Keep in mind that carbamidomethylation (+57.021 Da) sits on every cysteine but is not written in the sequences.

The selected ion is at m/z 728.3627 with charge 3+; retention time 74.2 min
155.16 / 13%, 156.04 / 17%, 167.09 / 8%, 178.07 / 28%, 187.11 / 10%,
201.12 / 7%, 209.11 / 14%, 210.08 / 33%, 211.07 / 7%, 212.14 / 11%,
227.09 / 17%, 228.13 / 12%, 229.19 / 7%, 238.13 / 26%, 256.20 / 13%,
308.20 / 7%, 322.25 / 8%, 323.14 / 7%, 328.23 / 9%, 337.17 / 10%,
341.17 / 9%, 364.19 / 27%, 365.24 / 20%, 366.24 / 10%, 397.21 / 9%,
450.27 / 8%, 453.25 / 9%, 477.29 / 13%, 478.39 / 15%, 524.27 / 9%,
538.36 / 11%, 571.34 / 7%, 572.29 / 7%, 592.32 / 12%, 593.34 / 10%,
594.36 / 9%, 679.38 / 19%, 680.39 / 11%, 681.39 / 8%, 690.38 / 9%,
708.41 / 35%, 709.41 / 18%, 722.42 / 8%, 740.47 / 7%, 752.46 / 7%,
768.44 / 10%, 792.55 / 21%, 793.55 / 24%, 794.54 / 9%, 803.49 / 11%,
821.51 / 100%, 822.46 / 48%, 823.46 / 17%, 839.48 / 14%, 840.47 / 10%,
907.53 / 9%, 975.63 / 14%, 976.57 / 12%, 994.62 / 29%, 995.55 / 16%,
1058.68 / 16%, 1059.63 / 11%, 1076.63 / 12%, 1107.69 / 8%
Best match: AVGHLDDLPGTLSDLSDLHAH
Probability correct: 99%
Elemental formula: C94H147N27O33
Calculated monoisotopic mass: 2182.0655 Da
Precursor error: +0.4 ppm
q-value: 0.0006
Precursor neutral mass: 2182.066 Da
Cleavage: one end was not made by the enzyme
Peak labels: y1 = 156.04 | b3-H2O or y2-NH3 = 210.08 | y2 = 227.09 | y3 = 364.19 | a5 = 450.27 | y4 = 477.29 | b5 = 478.39 | y5 = 592.32 | y6 = 679.38 | b7-H2O = 690.38 | b7 = 708.41 | b7+i = 709.41 | p-H2O(3+) = 722.42 | y7 = 792.55 | b8-H2O = 803.49 | b8 = 821.51 | b8+i = 822.46 | y8 = 907.53 | b10 = 975.63 | y9 = 994.62 | y9+i = 995.55 | b11 = 1076.63 | y10 = 1107.69

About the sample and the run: The proteins were cleaved with trypsin. The method of fragmentation was HCD. Fragments were measured at unit resolution, so match them within 0.5 m/z.